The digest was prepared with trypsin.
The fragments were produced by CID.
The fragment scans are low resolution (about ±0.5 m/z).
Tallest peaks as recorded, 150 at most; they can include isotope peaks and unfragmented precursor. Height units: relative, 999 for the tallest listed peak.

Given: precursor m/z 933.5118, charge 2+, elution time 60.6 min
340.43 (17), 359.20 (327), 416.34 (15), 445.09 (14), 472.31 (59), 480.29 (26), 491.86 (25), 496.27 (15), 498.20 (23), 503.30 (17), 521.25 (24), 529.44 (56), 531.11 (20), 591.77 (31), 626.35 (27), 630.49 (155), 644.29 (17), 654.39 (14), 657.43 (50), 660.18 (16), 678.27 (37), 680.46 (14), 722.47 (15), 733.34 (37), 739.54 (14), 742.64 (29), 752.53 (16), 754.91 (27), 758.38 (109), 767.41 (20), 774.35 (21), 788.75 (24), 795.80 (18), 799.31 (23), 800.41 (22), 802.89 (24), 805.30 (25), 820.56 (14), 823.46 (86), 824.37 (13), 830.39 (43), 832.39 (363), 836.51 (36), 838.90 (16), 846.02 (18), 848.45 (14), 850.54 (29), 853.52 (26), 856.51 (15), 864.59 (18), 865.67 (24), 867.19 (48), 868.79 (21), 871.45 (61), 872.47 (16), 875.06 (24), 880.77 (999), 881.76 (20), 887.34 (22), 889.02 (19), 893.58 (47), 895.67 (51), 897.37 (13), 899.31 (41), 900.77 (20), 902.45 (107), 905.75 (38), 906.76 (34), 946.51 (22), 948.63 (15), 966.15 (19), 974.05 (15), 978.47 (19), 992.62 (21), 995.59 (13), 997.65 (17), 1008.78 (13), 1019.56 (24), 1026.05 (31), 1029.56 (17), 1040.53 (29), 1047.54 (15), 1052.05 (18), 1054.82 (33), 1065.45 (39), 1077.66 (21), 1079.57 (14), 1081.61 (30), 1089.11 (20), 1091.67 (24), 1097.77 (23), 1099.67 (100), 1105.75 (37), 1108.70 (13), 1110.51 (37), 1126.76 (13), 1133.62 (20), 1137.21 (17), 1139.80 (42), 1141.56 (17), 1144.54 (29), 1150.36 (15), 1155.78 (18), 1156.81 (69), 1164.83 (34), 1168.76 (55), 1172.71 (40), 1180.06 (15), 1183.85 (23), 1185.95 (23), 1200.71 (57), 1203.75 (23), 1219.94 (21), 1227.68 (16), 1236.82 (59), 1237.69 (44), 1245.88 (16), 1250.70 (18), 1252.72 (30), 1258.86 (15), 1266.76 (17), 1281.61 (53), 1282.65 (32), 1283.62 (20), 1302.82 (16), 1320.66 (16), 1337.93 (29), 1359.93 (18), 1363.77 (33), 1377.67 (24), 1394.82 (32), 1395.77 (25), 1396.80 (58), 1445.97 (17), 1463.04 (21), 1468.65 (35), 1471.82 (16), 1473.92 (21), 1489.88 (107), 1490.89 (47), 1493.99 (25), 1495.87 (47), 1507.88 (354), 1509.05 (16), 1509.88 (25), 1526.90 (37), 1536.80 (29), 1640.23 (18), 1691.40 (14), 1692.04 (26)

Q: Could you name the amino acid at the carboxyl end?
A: The residue is arginine (R).

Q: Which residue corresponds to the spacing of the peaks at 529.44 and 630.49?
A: The separation is 101.05, consistent with threonine (T) at residue mass 101.05.

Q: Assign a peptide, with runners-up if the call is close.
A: LLIYYTNNLQTGIPSR
How sure: 99%

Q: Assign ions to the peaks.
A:
| m/z | ion |
|---|---|
| 359.20 | y3 |
| 472.31 | y4 |
| 529.44 | y5 |
| 630.49 | y6 |
| 758.38 | y7 |
| 871.45 | y8 |
| 1099.67 | y10 |
| 1200.71 | y11 |
| 1363.77 | y12 |
| 1526.90 | y13 |
| 767.41 | b6 |
| 1236.82 | b10 |
| 1337.93 | b11 |
| 1394.82 | b12 |
| 1507.88 | b13 |
| 1692.04 | b15 |
| 1081.61 | y10-18 |
| 1509.88 | y13-17 |
| 1091.67 | b9-17 |
| 1377.67 | b12-17 |
| 1489.88 | b13-18 |
| 872.47 | y8 M+1 |
| 1237.69 | b10 M+1 |
| 1395.77 | b12 M+1 |
| 1509.05 | b13 M+1 |

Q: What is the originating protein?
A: Ig-like domain-containing protein (A0ABK0L674, Rattus norvegicus), residues 49 to 64.

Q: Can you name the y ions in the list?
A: y3, y4, y5, y6, y7, y8, y10, y11, y12 and y13.